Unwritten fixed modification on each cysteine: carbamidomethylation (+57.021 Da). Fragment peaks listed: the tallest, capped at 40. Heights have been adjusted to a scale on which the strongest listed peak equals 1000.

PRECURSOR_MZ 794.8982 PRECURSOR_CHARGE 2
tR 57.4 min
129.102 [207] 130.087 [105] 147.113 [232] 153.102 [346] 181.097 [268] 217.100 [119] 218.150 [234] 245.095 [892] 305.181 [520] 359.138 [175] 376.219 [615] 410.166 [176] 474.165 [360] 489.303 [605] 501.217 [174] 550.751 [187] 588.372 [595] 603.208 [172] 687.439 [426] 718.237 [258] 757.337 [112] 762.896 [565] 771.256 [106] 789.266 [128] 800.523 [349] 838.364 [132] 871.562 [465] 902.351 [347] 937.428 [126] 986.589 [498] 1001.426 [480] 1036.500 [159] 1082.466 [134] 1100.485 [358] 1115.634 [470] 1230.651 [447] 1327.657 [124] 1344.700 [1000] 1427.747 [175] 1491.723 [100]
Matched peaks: y1 +K = 147.113; y2 +A = 218.150; y3 +S = 305.181; y4 +A = 376.219; y5 +I = 489.303; y6 +V = 588.372; y7 +V = 687.439; y8 +L = 800.523; y9 +A = 871.562; y10 +D = 986.589; y11 +E = 1115.634; y12 +D = 1230.651; y13 +N = 1344.700; y14 +M[Oxidation] = 1491.723; b2 +PM[Oxidation] = 245.095; b3 +N = 359.138; b4 +D = 474.165; b5 +E = 603.208; b6 +D = 718.237; b7 +A = 789.266; b8 +L = 902.351; b9 +V = 1001.426; b10 +V = 1100.485; y1-H2O = 129.102; y1-NH3 = 130.087; b2-CH4SO = 181.097; b4-CH4SO = 410.166; b7-H2O = 771.256; b9-CH4SO = 937.428; b10-CH4SO = 1036.500; a2 = 217.100; prec-CH4SO++ = 762.896
First choice: PM[Oxidation]NDEDALVVIASAK
Estimated confidence: 0.98
Mods: oxidation on M2
Formula: C67H113N17O25S
Monoisotopic mass: 1587.7814 Da
Precursor mass error: +0.3 ppm
Explained intensity: 89%
Bonds covered: 14 of 14
Protein match: Ubiquitin-activating enzyme E1 1 (SMACR_01774, A0A8S9A3E3)
Protein positions: 328-342
Taxon: Sordaria macrospora
Order not shown by the fragments: none

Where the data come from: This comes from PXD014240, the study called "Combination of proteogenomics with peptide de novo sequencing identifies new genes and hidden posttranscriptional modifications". Organism of origin: Sordaria macrospora. Experimental condition: strain: R19027 (wild type); genotype: wild type; genome: PRJNA391581; material: mycelium; time: 7 days; medium: BMM liquid medium; method: trypsin digestion, pH 8. enzyme=trypsin.